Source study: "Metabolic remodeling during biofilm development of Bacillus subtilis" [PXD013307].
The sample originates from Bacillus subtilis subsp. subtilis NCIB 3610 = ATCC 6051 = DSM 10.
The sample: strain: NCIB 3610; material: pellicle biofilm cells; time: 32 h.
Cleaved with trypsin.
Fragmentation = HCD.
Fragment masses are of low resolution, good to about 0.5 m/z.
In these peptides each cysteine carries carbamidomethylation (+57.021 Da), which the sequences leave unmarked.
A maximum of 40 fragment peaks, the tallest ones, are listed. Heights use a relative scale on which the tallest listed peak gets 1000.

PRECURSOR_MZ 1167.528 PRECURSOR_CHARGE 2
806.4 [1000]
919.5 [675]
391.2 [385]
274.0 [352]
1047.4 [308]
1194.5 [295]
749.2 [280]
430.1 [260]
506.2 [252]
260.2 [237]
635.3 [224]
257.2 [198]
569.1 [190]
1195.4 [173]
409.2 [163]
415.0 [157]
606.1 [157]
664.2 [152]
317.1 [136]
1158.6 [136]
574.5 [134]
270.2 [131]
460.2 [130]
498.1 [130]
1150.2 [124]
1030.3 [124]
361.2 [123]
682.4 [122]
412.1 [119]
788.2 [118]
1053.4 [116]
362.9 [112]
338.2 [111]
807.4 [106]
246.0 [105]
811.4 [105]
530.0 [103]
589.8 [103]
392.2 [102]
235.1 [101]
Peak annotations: 246.0 = a2, 260.2 = y2, 274.0 = b2, 361.2 = b3, 391.2 = y3, 392.2 = y3 M+1, 430.1 = b4-18, 506.2 = y4, 635.3 = y5, 664.2 = b6-18, 682.4 = b6, 749.2 = y6, 788.2 = y7-18, 806.4 = y7, 807.4 = y7 M+1, 919.5 = y8, 1047.4 = y9, 1053.4 = b9, 1158.6 = p-18(2+), 1194.5 = y10, 1195.4 = y10 M+1
Top candidate: LCSSYAQNESFQLGNEDMLK 0.99
PTMs: only the fixed ones
Elemental formula: C98H152N26O36S2
Calculated mass: 2333.0304 Da
Intensity explained: 69%
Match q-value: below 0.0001
Organism: Bacillus subtilis
Order not shown by the fragments: L1-C2, S4-A6, Q7-E9, L19-K20